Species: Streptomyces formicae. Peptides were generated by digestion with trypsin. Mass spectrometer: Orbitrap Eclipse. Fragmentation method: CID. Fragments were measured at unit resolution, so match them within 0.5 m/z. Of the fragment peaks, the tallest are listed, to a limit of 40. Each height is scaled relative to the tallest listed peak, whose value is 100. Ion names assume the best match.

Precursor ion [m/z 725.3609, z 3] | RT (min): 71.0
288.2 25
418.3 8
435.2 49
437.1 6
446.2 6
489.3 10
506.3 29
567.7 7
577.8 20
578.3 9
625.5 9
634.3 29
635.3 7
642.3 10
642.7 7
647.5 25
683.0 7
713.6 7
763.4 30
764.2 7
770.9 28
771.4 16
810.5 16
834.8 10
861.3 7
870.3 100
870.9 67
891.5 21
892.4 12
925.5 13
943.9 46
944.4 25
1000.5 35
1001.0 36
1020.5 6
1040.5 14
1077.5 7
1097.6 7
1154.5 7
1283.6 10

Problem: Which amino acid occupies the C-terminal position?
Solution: Arginine, written R.

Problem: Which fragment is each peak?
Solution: {"288.2": "y2", "435.2": "y3", "506.3": "y4", "634.3": "y5", "763.4": "y6", "891.5": "y7", "446.2": "y7(2+)", "1020.5": "y8", "1077.5": "y9", "567.7": "y10(2+)", "625.5": "y11(2+)", "683.0": "y12(2+)", "418.3": "b1", "489.3": "b2", "647.5": "b4", "810.5": "b5", "925.5": "b6", "1040.5": "b7", "1097.6": "b8", "1154.5": "b9", "577.8": "b9(2+)", "1283.6": "b10", "642.3": "b10(2+)", "770.9": "b12(2+)", "870.3": "b14(2+)", "943.9": "b15(2+)", "1001.0": "b16(2+)", "861.3": "b14-H2O(2+)", "635.3": "y5 isotope", "892.4": "y7 isotope"}

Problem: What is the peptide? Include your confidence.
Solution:
  [+304.2071]-LASAYDDGGEQEQAFLR: 99%

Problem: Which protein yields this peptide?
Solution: Acyl-CoA dehydrogenase (KY5_6350c, A0A291QII2), residues 358 to 374.

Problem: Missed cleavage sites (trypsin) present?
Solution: Zero.

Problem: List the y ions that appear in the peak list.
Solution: y2, y3, y4, y5, y6, y7, y8, y9, y10, y11 and y12.